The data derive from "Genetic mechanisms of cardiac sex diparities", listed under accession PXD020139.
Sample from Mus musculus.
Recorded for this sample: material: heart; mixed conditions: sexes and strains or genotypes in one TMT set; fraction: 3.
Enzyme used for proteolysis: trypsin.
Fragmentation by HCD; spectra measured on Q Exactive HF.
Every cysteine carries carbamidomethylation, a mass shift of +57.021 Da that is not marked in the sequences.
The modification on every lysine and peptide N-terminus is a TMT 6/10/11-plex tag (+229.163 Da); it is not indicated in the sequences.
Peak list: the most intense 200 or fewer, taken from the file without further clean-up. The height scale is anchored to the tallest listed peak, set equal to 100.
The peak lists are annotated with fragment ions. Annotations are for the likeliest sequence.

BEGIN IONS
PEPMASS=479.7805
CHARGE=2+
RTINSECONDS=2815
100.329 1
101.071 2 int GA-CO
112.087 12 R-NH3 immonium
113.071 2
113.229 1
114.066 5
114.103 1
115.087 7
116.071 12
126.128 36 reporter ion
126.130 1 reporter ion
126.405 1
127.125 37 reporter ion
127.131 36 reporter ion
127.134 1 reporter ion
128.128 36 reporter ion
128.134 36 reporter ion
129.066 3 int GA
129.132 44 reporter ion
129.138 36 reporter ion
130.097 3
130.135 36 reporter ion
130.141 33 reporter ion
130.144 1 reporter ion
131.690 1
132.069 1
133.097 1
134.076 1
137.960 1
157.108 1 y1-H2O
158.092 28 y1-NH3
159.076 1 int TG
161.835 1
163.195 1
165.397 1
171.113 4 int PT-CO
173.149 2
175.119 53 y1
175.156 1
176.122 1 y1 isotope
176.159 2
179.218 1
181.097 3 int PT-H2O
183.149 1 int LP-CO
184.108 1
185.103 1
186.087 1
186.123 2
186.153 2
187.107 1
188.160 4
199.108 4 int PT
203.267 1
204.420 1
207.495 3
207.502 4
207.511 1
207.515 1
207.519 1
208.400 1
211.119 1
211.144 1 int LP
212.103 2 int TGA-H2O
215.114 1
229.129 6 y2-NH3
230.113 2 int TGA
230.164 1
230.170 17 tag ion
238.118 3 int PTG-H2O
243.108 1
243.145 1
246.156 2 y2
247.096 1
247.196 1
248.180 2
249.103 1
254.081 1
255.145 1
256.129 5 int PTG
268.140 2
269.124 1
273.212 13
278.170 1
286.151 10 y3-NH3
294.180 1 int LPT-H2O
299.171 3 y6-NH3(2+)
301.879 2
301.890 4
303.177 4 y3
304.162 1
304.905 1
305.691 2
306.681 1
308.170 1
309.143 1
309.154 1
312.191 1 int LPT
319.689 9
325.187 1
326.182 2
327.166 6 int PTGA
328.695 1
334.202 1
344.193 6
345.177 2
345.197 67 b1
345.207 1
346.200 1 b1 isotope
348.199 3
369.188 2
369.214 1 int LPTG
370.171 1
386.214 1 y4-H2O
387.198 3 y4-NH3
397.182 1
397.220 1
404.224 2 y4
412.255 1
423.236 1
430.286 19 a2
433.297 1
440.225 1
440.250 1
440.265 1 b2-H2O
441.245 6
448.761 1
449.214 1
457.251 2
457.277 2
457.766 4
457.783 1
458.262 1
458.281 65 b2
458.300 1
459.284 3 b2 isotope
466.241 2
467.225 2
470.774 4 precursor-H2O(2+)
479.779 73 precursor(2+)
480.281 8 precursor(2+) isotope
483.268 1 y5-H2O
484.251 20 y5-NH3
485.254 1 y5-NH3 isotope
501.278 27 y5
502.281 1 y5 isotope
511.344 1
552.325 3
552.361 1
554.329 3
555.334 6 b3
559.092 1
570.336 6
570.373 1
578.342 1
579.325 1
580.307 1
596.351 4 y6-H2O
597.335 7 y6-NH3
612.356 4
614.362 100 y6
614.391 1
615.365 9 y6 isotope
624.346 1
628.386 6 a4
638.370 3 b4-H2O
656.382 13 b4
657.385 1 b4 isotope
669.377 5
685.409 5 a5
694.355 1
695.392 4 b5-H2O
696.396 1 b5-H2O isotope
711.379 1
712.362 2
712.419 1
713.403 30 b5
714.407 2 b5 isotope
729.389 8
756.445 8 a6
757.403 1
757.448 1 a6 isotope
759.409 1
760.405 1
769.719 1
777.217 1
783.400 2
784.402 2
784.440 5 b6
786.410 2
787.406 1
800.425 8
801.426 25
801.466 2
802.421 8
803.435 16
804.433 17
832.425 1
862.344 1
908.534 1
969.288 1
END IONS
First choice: DLPTGAR (prob. 0.99)
Mods: only the fixed ones; Intensity explained: 77%; Bonds covered: 6 of 6; Measured neutral mass: 957.546 Da; Order not shown by the fragments: none